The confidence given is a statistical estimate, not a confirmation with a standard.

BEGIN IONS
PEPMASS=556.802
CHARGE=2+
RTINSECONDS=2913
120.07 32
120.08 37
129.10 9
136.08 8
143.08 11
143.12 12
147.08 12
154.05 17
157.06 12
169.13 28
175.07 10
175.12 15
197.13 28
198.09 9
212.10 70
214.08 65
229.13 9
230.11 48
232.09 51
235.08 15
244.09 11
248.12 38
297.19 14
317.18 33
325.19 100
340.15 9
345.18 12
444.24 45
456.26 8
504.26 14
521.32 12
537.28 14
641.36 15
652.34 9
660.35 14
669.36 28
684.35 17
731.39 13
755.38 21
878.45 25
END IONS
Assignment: SSGLPNIPVQT (near certain, 99%)
Modifications: none
Calculated mass: 1111.5873 Da
Intensity explained: 53%
Bonds covered: 6 of 10
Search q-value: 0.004
Source protein: Transferrin receptor protein 1 (TFRC, P02786)
Cleavage: one end was not made by the enzyme
Residues whose order the peaks leave open: P5-I7, P8-V9
Assigned peaks: y1 at 120.07 | y2 at 248.12 | y4 at 444.24 | b2 at 175.07 | b3 at 232.09 | b4 at 345.18 | b7 at 669.36 | y2-H2O at 230.11 | b2-H2O at 157.06 | b3-H2O at 214.08 | b7-NH3 at 652.34 | a2 at 147.08 | a4 at 317.18 | a7 at 641.36 | int(LPN) at 325.19

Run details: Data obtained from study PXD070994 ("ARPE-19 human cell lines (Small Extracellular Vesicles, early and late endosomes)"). The sample was sourced from Homo sapiens. Sample conditions: strain: ARPE-19; material: late endosomes; genotype: wild type. Digest: trypsin. Spectrometer: Q Exactive HF.